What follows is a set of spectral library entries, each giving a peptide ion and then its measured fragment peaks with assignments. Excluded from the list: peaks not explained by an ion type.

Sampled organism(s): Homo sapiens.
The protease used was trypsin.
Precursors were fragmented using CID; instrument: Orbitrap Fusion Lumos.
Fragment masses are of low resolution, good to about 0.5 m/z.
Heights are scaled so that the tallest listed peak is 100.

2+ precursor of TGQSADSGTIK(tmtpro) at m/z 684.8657
287.30 (3%) = b3
374.15 (3%) = b4
427.18 (7%) = b5-H2O
445.22 (5%) = b5
451.38 (100%) = y1
452.38 (4%) = y1+i
560.29 (16%) = b6
561.35 (1%) = b6+i
564.40 (39%) = y2
565.39 (3%) = y2+i
605.84 (7%) = y9²⁺
629.23 (5%) = b7-H2O
647.31 (12%) = b7
665.51 (15%) = y3
675.89 (50%) = prec-H2O²⁺
722.49 (33%) = y4
787.39 (11%) = b9-H2O
791.54 (2%) = y5-H2O
805.35 (13%) = b9
806.50 (3%) = b9+i
809.54 (32%) = y5
890.49 (2%) = a10
900.43 (35%) = b10-H2O
906.56 (3%) = y6-H2O
907.48 (1%) = y6-H2O+i
918.46 (31%) = b10
924.57 (39%) = y6
925.61 (6%) = y6+i
995.57 (10%) = y7
1082.60 (13%) = y8
Confidence: 99%

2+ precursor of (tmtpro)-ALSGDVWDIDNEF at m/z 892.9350
376.25 (9%) = b1
489.34 (9%) = b2
507.21 (13%) = y4-NH3
524.23 (19%) = y4
525.35 (5%) = y4+i
637.37 (31%) = y5
638.41 (9%) = y5+i
734.31 (7%) = y6-H2O
735.29 (11%) = y6-NH3
748.47 (9%) = b5
752.34 (24%) = y6
753.25 (7%) = y6+i
847.50 (55%) = b6
848.45 (24%) = b6+i
920.38 (14%) = y7-H2O
938.39 (34%) = y7
939.39 (11%) = y7+i
1033.55 (68%) = b7
1034.58 (30%) = b7+i
1148.56 (16%) = b8
1149.61 (11%) = b8+i
1261.66 (100%) = b9
1262.68 (37%) = b9+i
1296.45 (5%) = y11
1376.68 (20%) = b10
1377.71 (10%) = b10+i
1490.67 (5%) = b11
Confidence: 99%